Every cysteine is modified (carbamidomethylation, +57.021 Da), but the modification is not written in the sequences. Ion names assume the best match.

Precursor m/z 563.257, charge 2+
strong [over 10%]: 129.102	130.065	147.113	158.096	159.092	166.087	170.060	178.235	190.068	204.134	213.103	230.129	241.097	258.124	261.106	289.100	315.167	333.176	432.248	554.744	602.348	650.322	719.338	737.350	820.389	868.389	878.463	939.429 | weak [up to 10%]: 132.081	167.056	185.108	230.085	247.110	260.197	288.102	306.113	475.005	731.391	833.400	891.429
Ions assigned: y1+ +K at 147.11, y2+ +G at 204.13, y3+ +E at 333.18, y4+ +V at 432.25, y6+ +SM at 650.32, y7+ +S at 737.35, y8+ +M at 868.39, y9+ +A at 939.43, b2+ +WA at 258.12, y1-H2O+ at 129.10, y3-H2O+ at 315.17, y7-H2O+ at 719.34, a2+ at 230.13, precursor-NH3++ at 554.74, internal MSS-H2O at 288.10, internal MSS at 306.11, Imm-W at 159.09
Candidates: {"WAMSSMVEGK": "firm, 99%"}
Molecular formula: C48H76N12O15S2
Matched intensity: 63%
Cleavages seen: 8 of 9
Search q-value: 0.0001
Protein match: Protein shuttle craft (LOC113492111, A0A7E5VAD5)
Location: 503-512
Order not shown by the fragments: S5-M6

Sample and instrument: Species in the dataset: Spodoptera frugiperda and Trichoplusia ni. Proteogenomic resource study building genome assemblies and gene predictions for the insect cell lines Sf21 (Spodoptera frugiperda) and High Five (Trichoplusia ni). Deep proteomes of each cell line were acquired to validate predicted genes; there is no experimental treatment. Conditions of this sample: strain: High Five; material: cells; extract: tryptic peptides, high pH reversed-phase prefractionated; method: MaxQuant Andromeda peak list, HCD FTMS. Protein digestion was performed with trypsin. Multiply charged fragments may be listed at their singly charged m/z, since the data were charge-deconvoluted.